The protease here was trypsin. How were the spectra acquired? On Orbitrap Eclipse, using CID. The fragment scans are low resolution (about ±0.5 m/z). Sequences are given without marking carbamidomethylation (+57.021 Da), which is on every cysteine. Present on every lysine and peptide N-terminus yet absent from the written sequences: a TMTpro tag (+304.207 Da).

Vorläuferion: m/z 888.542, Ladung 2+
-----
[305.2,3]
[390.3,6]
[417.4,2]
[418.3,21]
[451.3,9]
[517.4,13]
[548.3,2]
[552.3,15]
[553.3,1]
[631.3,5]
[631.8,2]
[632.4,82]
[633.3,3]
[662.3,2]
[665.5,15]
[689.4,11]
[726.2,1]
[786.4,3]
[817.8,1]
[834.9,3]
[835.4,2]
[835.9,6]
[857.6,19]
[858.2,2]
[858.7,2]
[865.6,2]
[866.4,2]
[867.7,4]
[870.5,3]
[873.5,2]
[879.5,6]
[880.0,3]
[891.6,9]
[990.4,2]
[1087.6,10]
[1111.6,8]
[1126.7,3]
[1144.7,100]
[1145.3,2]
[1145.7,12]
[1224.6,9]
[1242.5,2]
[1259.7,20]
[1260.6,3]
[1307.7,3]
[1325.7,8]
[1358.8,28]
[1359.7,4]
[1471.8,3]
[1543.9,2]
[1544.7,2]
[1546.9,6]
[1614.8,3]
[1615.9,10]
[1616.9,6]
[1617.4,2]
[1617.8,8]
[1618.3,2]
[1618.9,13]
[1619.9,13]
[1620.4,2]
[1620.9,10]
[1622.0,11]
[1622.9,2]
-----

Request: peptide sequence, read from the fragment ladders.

The uncharged mass of the precursor at m/z 888.542 (2+) is 1775.069 Da.

In the y series, reading runs from the C-terminus and begins at water plus a proton (19.018):
y1 451.3: +432.3 = K(+304.21)
y2 552.3: +101.0 = T
y3 665.5: +113.2 = L/I
y5 891.6: +226.1 = tentatively E + P, or L/I + L/I, order unknown
y7 1087.6: +196.0 = tentatively P + V, order unknown
y8 1144.7: +57.1 = G
y9 1259.7: +115.0 = D
y10 1358.8: +99.1 = V
Intact peptide (MH+) less the final y ion: 417.3 = L/I with the terminal +304.21

Take a proton (1.007) as the start and read the b series from the N-terminus:
b1 418.3: +417.3 = L/I with the terminal +304.21
b2 517.4: +99.1 = V
b3 632.4: +115.0 = D
b4 689.4: +57.0 = G
b5 786.4: +97.0 = P
b? 1111.6: +325.2 = residues left unassigned
b? 1224.6: +113.0 = L/I
b? 1325.7: +101.1 = T
Last b ion to MH+ minus water: 432.4 = K(+304.21)

Across the two ladders, b 786.4 to the complement of y 891.6: 99.1 = V

Result: LVDGPV<226.1>LTK, incomplete where a mass is shown. L = Leu or Ile.

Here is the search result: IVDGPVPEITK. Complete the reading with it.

PE weighs 226.095, for the gap of 226.1.
The peptide's calculated mass is 1775.069 Da.

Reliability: 99%
Fragment assignments:
- y1, 451.3
- y2, 552.3
- y3, 665.5
- y5, 891.6
- y7, 1087.6
- y8, 1144.7
- y9, 1259.7
- y10, 1358.8
- b1, 418.3
- b2, 517.4
- b3, 632.4
- b4, 689.4
- b5, 786.4
- b8, 1111.6
- b9, 1224.6
- b10, 1325.7
- y8-H2O, 1126.7
- b6-H2O, 867.7
- b10-H2O, 1307.7
- a1, 390.3
- a6, 857.6
- parent-H2O(2+), 879.5
- y2 isotope, 553.3
- b3 isotope, 633.3
- y9 isotope, 1260.6
- y10 isotope, 1359.7